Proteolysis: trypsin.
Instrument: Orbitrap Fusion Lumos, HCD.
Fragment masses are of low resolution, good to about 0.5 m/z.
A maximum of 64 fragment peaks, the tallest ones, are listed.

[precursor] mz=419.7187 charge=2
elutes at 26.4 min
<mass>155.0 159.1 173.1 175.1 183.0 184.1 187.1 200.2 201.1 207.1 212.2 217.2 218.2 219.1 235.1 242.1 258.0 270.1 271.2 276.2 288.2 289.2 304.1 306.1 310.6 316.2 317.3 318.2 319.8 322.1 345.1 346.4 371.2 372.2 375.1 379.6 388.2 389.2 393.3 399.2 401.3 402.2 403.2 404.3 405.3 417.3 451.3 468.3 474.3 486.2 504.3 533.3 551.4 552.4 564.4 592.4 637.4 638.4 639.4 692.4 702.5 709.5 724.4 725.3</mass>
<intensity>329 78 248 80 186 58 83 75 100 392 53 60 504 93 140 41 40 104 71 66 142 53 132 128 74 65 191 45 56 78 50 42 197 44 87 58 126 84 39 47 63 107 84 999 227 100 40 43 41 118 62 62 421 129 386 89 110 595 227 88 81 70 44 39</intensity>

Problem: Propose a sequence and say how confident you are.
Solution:
#1 EASFSVAK 0.99

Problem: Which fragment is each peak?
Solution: 173.1 -> a2, 200.2 -> y2-H2O, 201.1 -> b2, 218.2 -> y2, 270.1 -> b3-H2O, 276.2 -> y5^2, 288.2 -> b3, 317.3 -> y3, 319.8 -> y6^2, 404.3 -> y4, 405.3 -> y4 iso1, 417.3 -> b4-H2O, 504.3 -> b5-H2O, 533.3 -> y5-H2O, 551.4 -> y5, 552.4 -> y5 iso1, 638.4 -> y6, 639.4 -> y6 iso1, 692.4 -> b7 or y7-NH3, 709.5 -> y7